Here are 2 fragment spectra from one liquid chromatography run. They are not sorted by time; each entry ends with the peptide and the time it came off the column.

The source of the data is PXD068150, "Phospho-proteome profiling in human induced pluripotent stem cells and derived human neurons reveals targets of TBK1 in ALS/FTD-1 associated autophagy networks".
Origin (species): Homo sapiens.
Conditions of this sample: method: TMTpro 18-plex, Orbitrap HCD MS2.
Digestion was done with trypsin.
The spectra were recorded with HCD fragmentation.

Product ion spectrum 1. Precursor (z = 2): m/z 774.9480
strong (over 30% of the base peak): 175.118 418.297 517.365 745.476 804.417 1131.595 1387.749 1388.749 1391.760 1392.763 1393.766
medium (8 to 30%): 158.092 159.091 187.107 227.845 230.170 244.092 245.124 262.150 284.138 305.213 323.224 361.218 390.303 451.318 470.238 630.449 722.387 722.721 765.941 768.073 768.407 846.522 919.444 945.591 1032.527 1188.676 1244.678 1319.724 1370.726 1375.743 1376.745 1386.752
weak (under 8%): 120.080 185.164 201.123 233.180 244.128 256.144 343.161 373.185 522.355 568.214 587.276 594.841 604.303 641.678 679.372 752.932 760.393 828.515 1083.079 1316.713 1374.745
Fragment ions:
mz,ion
158.09,y1-NH3
175.12,y1
245.12,y2-NH3
262.15,y2
305.21,whole tag
343.16,VNE internal
361.22,y3
390.30,a1
418.30,b1
517.37,b2
587.28,y5-NH3
604.30,y5
630.45,b3
745.48,b4
765.94,p-H2O++
804.42,y7
828.52,b5-H2O
846.52,b5
919.44,y8
945.59,b6
1032.53,y9
1131.60,y10
1188.68,b8
Putative IDs:
1. (+304.21)-LVLDTVNEVSR - 0.99
RT: 158.5 min

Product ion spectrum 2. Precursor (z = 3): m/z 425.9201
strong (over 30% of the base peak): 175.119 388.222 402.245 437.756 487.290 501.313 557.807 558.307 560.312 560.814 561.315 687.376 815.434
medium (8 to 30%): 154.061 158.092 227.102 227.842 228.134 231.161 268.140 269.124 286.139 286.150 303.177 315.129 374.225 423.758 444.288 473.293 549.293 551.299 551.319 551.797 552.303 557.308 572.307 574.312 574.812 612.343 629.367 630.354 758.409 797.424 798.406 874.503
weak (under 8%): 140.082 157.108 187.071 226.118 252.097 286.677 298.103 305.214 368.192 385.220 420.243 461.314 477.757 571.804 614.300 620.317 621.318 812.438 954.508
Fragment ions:
mz,ion
157.11,y1-H2O
158.09,y1-NH3
175.12,y1
187.07,GE internal
228.13,VQ internal
231.16,b1++
286.14,GEV internal
286.15,y2-NH3
286.68,b2-NH3++
303.18,y2
305.21,whole tag
315.13,QGE internal
385.22,y3-NH3
388.22,b4++
402.25,y3
420.24,p-NH3+++
437.76,b5++
461.31,b1
487.29,b6++
501.31,y4
551.32,b7++
612.34,y5-H2O
629.37,b3-NH3
630.35,y5
687.38,y6
758.41,b4-NH3
797.42,y7-H2O
798.41,y7-NH3
815.43,y7
874.50,b5
Putative IDs:
1. (+304.21)-RQGEVVQR - 0.99
RT: 60.7 min